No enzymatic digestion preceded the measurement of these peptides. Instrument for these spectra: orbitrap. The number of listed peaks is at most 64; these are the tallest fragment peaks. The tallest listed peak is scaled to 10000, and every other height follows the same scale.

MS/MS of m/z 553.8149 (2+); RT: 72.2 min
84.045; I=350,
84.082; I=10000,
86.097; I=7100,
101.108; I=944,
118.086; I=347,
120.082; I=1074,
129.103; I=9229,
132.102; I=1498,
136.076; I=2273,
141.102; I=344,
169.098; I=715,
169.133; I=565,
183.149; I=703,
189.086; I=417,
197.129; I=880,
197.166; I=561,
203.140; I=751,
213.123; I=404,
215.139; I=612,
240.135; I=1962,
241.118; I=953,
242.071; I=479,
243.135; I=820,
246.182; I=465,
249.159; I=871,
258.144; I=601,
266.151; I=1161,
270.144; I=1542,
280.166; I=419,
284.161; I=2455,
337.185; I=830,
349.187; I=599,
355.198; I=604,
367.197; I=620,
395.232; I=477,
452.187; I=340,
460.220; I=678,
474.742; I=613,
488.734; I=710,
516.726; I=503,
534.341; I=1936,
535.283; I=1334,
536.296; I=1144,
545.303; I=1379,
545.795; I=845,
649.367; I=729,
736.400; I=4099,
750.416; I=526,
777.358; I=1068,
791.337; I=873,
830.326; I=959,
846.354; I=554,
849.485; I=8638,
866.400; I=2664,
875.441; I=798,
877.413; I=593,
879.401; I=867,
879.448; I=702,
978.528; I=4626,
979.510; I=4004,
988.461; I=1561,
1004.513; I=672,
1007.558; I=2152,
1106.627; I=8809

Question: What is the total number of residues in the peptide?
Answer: 9 residues.

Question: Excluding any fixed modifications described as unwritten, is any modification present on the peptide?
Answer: No modifications to list.

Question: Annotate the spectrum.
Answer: 118.086 (y1 +V) | 534.341 (y4 +FLR) | 649.367 (y5 +D) | 736.400 (y6 +S) | 849.485 (y7 +L) | 978.528 (y8 +E) | 258.144 (b2 +KE) | 240.135 (b2-H2O) | 241.118 (b2-NH3) | 101.108 (a1) | 545.303 (precursor-NH3^2) | 1106.627 (precursor) | 84.045 (immonium E-H2O) | 84.082 (immonium K-NH3) | 86.097 (immonium L/I) | 120.082 (immonium F)

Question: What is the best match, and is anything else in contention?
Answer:
  KELSDFLRV (very strong, 99%)

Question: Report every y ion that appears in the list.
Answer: y1, y4, y5, y6, y7 and y8.